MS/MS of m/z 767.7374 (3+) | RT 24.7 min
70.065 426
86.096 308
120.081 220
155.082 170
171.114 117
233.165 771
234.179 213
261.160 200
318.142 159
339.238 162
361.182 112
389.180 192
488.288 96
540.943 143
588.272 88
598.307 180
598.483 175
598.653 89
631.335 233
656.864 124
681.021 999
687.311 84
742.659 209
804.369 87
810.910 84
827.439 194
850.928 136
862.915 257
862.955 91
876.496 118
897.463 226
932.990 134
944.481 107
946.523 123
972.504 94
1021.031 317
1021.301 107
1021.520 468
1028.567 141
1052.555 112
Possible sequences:
  FLPGYAAGASELPLKVHETAVM, 60%
Fragment annotation: 70.065 (immonium P) | 86.096 (immonium L/I) | 120.081 (immonium F) | 233.165 (a2) | 261.160 (b2) | 318.142 (internal PGY) | 339.238 (internal PLK) | 389.180 (internal PGYA) | 631.335 (b6-H2O) | 681.021 (y20^3) | 687.311 (y6) | 897.463 (y8-NH3) | 972.504 (y19^2) | 1021.031 (y20^2)

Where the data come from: Digest: trypsin. The fragments were produced by CID.